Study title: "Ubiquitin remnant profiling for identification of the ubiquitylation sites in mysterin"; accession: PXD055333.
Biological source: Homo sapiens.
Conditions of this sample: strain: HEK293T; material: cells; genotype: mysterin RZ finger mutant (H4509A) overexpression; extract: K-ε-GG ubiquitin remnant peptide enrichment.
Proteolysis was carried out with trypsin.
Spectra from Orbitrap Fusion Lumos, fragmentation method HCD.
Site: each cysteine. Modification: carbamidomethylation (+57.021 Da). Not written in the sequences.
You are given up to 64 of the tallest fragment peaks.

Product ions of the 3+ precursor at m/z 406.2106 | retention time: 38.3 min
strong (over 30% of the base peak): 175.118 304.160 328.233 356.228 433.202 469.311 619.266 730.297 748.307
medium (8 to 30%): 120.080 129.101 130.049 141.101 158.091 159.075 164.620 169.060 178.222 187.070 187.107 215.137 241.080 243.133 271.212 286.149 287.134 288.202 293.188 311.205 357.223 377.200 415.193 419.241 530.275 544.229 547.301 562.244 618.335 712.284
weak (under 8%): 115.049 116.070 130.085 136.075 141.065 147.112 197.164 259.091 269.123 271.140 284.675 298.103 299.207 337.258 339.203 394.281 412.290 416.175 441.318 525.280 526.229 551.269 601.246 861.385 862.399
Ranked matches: {"K[+114.0429]LLEGEEER": 0.99}
Elemental formula: C50H85N15O20 | Mass error: +0.4 ppm | Share of listed intensity explained: 63% | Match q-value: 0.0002
Labelled peaks: [(158.09, "y1-NH3+"), (159.08, "int EG-CO"), (169.06, "int EG-H2O"), (175.12, "y1+"), (187.07, "int EG"), (215.14, "int LE-CO"), (241.08, "int EE-H2O"), (243.13, "int LE"), (259.09, "int EE"), (286.15, "y2-H2O+"), (287.13, "y2-NH3+"), (304.16, "y2+"), (328.23, "a2+"), (339.20, "b2-NH3+"), (356.23, "b2+"), (415.19, "y3-H2O+"), (416.18, "y3-NH3+"), (433.20, "y3+"), (441.32, "a3+"), (469.31, "b3+"), (544.23, "y4-H2O+"), (562.24, "y4+"), (619.27, "y5+"), (730.30, "y6-H2O+"), (748.31, "y6+"), (861.39, "y7+")]